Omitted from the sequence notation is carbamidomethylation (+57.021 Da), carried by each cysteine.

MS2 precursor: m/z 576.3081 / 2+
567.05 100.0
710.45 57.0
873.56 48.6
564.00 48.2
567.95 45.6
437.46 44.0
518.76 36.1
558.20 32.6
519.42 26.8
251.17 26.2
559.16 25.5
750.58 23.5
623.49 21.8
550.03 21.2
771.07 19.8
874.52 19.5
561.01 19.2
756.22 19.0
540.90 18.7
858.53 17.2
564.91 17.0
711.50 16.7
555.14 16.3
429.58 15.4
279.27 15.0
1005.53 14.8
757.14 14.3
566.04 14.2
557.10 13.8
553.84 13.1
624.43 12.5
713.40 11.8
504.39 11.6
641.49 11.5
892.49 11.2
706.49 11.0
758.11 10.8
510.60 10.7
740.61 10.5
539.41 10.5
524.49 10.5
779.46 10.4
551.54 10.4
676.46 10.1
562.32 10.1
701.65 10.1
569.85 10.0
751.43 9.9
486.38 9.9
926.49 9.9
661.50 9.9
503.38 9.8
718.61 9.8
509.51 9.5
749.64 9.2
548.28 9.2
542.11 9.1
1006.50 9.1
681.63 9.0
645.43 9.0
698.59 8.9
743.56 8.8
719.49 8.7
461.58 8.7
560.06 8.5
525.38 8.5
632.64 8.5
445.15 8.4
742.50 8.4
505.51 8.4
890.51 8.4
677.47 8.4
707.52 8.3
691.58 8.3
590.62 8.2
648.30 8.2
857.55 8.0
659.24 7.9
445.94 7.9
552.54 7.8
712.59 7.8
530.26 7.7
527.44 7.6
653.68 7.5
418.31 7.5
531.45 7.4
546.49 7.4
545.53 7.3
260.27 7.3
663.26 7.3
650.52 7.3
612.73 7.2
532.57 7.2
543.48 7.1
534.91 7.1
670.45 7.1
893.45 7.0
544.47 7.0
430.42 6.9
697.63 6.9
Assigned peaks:
* 260.27 = y(2)+ +LK
* 486.38 = y(4)+ +LL
* 623.49 = y(5)+ +H
* 710.45 = y(6)+ +S
* 873.56 = y(7)+ +Y
* 437.46 = y(7)++
* 518.76 = y(8)++ +Y
* 279.27 = b(2)+ +DY
* 779.46 = b(6)+
* 892.49 = b(7)+ +L
* 1005.53 = b(8)+ +L
* 648.30 = b(5)-H2O+
* 251.17 = a(2)+
* 567.05 = prec-H2O++
* 711.50 = y(6)+ isotope
* 893.45 = b(7)+ isotope
* 1006.50 = b(8)+ isotope
Matches:
- DYYSHLLLK, probability 99%
Calculated monoisotopic mass: 1150.6023 Da
Precursor error: -0.5 ppm
Intensity explained: 31%
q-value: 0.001

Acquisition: Species: Magallana gigas. Proteins were proteolysed with trypsin. The fragment scans are low resolution (about ±0.5 m/z).